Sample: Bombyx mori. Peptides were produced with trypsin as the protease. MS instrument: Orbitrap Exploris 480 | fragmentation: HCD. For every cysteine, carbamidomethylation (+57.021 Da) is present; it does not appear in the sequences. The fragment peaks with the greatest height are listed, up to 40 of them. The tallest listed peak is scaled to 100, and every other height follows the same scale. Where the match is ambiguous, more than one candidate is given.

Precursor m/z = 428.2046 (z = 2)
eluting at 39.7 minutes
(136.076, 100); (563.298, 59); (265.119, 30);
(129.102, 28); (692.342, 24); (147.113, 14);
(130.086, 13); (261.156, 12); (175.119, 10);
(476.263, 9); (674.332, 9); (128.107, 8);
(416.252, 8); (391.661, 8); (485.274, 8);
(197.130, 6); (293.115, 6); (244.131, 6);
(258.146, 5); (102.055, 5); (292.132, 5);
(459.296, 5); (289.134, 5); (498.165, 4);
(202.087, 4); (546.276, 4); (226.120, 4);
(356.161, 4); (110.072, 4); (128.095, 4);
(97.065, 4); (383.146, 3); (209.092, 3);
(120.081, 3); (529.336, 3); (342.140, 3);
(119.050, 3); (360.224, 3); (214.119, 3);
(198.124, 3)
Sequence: YESGLMR - 98%
Modified residues: none
Molecular formula: C36H58N10O12S
Calculated mass: 854.3956 Da
Observed mass: 854.395 Da
Annotated peaks: 136.08 (Y immonium), 563.30 (y5), 265.12 (a2), 692.34 (y6), 175.12 (y1), 476.26 (y4), 674.33 (y6-H2O), 293.12 (b2), 258.15 (int. SGL), 102.06 (E immonium), 289.13 (y2-NH3), 546.28 (y5-NH3)